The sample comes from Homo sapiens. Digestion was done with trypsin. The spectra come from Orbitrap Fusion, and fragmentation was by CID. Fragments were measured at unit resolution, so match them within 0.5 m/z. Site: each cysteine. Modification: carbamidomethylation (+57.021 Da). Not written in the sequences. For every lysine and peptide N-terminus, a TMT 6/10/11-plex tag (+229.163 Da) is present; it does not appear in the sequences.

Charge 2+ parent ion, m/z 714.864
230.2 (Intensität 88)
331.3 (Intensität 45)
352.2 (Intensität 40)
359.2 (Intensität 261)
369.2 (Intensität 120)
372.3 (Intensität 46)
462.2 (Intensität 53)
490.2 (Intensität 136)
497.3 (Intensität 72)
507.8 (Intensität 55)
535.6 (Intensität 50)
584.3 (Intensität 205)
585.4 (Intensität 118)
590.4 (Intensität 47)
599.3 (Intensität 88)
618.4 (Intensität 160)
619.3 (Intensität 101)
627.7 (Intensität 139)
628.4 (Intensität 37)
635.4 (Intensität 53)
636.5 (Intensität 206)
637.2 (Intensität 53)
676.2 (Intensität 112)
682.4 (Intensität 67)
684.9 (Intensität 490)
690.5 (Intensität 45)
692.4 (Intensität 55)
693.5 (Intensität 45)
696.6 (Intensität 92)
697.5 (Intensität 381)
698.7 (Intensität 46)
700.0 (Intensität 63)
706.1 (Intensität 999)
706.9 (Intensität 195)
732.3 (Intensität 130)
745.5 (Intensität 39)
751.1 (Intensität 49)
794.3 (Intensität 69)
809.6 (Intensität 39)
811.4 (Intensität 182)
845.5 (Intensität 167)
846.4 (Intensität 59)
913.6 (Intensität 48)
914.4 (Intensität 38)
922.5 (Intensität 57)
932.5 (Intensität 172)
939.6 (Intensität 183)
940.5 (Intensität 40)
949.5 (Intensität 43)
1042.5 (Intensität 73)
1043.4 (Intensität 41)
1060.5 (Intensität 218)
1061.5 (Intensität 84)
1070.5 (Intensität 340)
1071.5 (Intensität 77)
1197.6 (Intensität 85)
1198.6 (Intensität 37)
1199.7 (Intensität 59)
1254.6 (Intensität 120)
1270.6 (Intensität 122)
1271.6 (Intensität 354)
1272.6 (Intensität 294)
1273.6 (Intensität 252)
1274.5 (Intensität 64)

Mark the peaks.
y3 +HGR: 369.2
y4 +Q: 497.3
y5 +S: 584.3
y6 +L: 697.5
y7 +N: 811.4
y8 +Q: 939.6
y9 +M: 1070.5
b1 +E: 359.2
b2 +M: 490.2
b3 +Q: 618.4
b4 +N: 732.3
b5 +L: 845.5
b6 +S: 932.5
b7 +Q: 1060.5
b8 +H: 1197.6
b8++: 599.3
b9 +G: 1254.6
y3-NH3: 352.2
y8-NH3: 922.5
b7-H2O: 1042.5
a1: 331.3
a2: 462.2
precursor-H2O++: 706.1
y6 13C: 698.7
b5 13C: 846.4
y8 13C: 940.5
b7 13C: 1061.5
y9 13C: 1071.5
b8 13C: 1198.6

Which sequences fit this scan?
- EMQNLSQHGR [0.99]

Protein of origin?
Secretory carrier-associated membrane protein 1 (SCAMP1, O15126), residues 107 to 116.

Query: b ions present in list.
b1, b2, b3, b4, b5, b6, b7, b8 and b9.

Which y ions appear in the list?
y3, y4, y5, y6, y7, y8 and y9.

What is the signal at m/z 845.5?
It is b5 at m/z 845.5: the first 5 residues (EMQNL), charge 1+.